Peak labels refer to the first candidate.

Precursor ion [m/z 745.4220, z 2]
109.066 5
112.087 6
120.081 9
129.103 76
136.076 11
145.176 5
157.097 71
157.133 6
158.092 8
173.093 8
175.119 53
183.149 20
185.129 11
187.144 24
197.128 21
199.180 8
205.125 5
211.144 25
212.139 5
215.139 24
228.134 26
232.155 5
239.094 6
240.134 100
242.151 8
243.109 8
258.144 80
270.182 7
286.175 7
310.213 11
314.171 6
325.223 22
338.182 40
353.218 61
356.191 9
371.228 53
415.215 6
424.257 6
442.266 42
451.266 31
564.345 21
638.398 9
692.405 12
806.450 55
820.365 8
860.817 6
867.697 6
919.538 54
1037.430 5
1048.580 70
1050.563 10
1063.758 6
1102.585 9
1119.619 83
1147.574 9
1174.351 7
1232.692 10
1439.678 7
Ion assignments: 112.087 immonium R-NH3, 129.103 a1, 136.076 immonium Y, 157.097 b1, 157.133 int. LA-CO, 158.092 y1-NH3, 175.119 y1, 185.129 int. LA, 187.144 int. TL-CO, 197.128 int. TL-H2O, 215.139 int. TL, 228.134 int. LN, 240.134 b2-H2O, 242.151 int. QI, 243.109 int. NQ, 258.144 b2, 286.175 int. TLA, 314.171 int. LAE, 338.182 y2, 353.218 b3-H2O, 356.191 int. LNQ, 371.228 b3, 415.215 int. TLAE, 424.257 b4-H2O, 442.266 b4, 451.266 y3, 564.345 y4, 692.405 y5, 806.450 y6, 919.538 y7, 1048.580 y8, 1102.585 y9-NH3, 1119.619 y9, 1232.692 y10
Sequence: [Carbamyl]-LTLAELNQILYR [0.99]
Mods: carbamylation on the N-terminus | Monoisotopic mass: 1488.8300 Da | Matched intensity: 84% | Bonds covered: 11 of 11 | Protein: Glycogen debranching enzyme (AGL, P35573) | Residues: 899-910 | Taxon: Homo sapiens | Measured neutral mass: 1488.829 Da | Stretches of unproven order: none

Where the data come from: Taxon: Homo sapiens. Sample details: material: lung tissue; clinical group: lung squamous cell carcinoma tumor; method: label-free LC-MS/MS, Q Exactive, basic reversed-phase fractionation; fraction: bRPLC fraction 02. enzyme=trypsin. Spectra were acquired by HCD fragmentation.